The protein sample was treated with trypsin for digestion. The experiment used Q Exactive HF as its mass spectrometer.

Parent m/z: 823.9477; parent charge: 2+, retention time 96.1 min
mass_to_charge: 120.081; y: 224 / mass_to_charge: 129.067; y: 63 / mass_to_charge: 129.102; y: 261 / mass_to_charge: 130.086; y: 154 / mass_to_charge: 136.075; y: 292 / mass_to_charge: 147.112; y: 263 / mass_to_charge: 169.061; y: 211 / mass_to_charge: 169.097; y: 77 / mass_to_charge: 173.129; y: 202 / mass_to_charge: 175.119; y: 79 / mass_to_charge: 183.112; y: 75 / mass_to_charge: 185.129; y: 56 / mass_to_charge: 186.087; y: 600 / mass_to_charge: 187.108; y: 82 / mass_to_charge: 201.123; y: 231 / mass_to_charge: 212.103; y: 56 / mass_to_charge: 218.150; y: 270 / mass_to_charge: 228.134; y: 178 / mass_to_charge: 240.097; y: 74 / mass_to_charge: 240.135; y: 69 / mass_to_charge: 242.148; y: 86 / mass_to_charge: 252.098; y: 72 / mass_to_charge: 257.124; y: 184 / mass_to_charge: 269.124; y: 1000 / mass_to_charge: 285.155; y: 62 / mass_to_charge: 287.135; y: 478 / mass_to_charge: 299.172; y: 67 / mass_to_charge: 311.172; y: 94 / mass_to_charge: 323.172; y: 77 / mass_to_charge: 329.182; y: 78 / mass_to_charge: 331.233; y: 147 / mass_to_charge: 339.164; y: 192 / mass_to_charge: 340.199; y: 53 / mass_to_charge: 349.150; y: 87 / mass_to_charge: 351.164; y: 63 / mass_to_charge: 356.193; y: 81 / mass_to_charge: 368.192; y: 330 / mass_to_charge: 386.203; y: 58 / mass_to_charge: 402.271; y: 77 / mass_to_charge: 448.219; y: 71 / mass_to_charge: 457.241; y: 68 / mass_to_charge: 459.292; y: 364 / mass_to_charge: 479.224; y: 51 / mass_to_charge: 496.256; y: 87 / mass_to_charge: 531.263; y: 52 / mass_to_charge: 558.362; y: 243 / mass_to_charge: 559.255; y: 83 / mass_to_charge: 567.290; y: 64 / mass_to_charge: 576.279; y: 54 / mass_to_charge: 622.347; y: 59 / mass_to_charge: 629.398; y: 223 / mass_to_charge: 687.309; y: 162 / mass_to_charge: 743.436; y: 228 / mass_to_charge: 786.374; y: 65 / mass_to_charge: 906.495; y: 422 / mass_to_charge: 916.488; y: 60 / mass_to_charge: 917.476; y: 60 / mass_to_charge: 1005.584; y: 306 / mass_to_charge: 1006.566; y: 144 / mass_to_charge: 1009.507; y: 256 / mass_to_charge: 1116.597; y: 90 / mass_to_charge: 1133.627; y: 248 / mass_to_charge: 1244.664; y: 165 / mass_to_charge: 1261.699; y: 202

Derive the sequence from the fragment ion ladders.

Neutral precursor mass: 1645.881 Da, from m/z 823.9477 at charge 2+.

y series, C-terminal end first, starting from the mass of water plus a proton (19.018):
y1 147.112: +128.094 = K
y2 218.150: +71.038 = A
y3 331.233: +113.083 = L/I
y4 402.271: +71.038 = A
y5 459.292: +57.021 = G
y6 558.362: +99.070 = V
y7 629.398: +71.036 = A
y8 743.436: +114.038 = N
y9 906.495: +163.059 = Y
y11 1133.627: +227.132 = perhaps A + R, or L/I + N, or Q + V (order unknown)
y12 1261.699: +128.072 = Q
From the end of the y ladder to the whole peptide (MH+): 385.19 = an unresolved gap

b series, reading in from the N-terminus, initial value a proton (1.007):
b2 186.087: +185.080 = perhaps A + N, or G + Q (order unknown)
b3 287.135: +101.048 = T
b4 386.203: +99.068 = V

These steps get as far as <185.080>TVQ<227.132>YNAVGALAK, leaving the gaps open. Read L as L or I.

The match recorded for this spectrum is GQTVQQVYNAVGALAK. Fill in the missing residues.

185.080: GQ, 185.080 by calculation
227.132: QV, 227.127 by calculation
Whole peptide: calculated 1645.879 Da, measured 1645.881.

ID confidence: 0.99
Peak annotations: 129.07 = internal GA, 129.10 = y1-H2O, 130.09 = y1-NH3, 136.08 = imm Y, 147.11 = y1, 169.06 = b2-NH3, 185.13 = internal AL, 186.09 = b2, 201.12 = y2-NH3, 218.15 = y2, 228.13 = internal VQ, 242.15 = internal GAL, 257.12 = internal QQ, 269.12 = b3-H2O, 285.16 = internal NAV, 287.14 = b3, 299.17 = internal AVGA, 311.17 = internal QTV-H2O, 329.18 = internal QTV, 331.23 = y3, 349.15 = internal YNA, 356.19 = internal VQQ, 368.19 = b4-H2O, 386.20 = b4, 402.27 = y4, 448.22 = internal VYNA, 457.24 = internal QTVQ, 459.29 = y5, 496.26 = b5-H2O, 558.36 = y6, 629.40 = y7, 743.44 = y8, 906.50 = y9, 1005.58 = y10, 1116.60 = y11-NH3, 1133.63 = y11, 1244.66 = y12-NH3, 1261.70 = y12